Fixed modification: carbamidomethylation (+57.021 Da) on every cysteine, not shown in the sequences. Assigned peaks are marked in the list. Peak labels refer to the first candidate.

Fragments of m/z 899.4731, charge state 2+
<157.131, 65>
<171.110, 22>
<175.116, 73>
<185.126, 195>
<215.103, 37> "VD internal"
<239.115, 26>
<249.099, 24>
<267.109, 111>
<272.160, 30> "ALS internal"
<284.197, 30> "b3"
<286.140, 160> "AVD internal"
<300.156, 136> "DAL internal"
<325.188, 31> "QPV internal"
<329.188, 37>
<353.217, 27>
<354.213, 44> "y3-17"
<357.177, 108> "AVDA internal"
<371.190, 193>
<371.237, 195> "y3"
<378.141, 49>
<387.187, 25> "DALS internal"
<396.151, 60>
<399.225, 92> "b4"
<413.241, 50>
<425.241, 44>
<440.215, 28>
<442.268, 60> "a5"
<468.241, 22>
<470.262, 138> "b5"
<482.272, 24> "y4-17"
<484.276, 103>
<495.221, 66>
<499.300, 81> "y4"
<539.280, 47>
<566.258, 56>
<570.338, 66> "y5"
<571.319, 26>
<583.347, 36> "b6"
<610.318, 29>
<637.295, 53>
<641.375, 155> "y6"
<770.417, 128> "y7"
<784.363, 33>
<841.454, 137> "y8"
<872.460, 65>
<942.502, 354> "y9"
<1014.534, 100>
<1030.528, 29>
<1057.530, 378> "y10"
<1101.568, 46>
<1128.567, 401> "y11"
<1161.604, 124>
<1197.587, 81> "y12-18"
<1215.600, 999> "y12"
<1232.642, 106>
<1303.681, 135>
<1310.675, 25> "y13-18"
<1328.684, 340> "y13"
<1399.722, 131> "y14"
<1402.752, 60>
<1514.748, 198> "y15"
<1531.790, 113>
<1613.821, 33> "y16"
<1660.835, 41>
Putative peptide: LAVDALSADTAEAAQPVR (99%)
Mods: none; Chemical formula: C76H128N22O28; Theoretical neutral mass: 1796.9268 Da; Precursor mass error: +2.7 ppm; Cleavages seen: 14 of 17; From protein: Glutamate synthase (NADPH) large chain (gltB1, A0ABY3ZAX9); Protein's organism: Streptomyces rimosus; Residues the ladder does not order: L1-A2, P16-R18

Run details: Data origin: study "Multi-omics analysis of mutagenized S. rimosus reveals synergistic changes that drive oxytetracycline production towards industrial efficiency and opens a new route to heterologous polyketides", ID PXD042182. The biological material was derived from Streptomyces rimosus subsp. rimosus. Experimental condition: material: cells. The proteins were cleaved with trypsin. MS used: Q Exactive HF. Fragment peaks have been charge-reduced to 1+ wherever their charge could be determined.